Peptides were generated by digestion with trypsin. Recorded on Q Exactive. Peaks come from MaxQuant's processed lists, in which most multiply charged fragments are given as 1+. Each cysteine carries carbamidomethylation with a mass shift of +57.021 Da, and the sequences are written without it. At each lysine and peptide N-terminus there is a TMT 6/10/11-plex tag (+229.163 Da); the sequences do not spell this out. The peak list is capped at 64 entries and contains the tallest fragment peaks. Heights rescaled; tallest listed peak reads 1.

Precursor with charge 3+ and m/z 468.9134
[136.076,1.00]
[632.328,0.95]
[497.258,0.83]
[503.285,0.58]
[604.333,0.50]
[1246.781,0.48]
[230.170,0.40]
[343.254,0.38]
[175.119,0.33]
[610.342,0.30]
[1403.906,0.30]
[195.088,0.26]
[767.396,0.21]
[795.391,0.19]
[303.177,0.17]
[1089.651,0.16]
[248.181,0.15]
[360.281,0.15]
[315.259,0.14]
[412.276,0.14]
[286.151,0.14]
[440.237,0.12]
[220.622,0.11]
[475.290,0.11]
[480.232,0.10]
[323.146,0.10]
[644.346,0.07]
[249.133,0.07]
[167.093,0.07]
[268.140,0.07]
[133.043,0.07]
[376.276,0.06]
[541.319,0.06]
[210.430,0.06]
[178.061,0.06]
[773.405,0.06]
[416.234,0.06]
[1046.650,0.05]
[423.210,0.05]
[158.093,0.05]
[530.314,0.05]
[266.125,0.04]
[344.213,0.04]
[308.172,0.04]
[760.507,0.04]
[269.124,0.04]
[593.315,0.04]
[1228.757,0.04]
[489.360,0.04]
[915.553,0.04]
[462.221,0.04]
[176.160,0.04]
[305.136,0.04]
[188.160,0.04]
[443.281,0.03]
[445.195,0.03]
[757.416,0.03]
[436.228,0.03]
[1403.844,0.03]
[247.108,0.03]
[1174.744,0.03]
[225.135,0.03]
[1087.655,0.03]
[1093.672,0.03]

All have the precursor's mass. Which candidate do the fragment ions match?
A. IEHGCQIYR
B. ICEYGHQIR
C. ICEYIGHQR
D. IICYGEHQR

Option C: ICEYIGHQR.

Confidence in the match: very strong
Fragment matches: imm C(cam) at 133.043, imm Y at 136.076, y1-NH3 at 158.093, GH-CO internal at 167.093, y1 at 175.119, GH internal at 195.088, y3++ at 220.622, tag ion at 230.170, y4++ at 249.133, HQ internal at 266.125, y2-NH3 at 286.151, y2 at 303.177, IGH internal at 308.172, a1 at 315.259, GHQ internal at 323.146, b1 at 343.254, y3-NH3 at 423.210, IGHQ internal at 436.228, y3 at 440.237, a2 at 475.290, y4-NH3 at 480.232, y4 at 497.258, b2 at 503.285, y5-NH3 at 593.315, a3 at 604.333, y5 at 610.342, b3 at 632.328, a4 at 767.396, y6 at 773.405, b4 at 795.391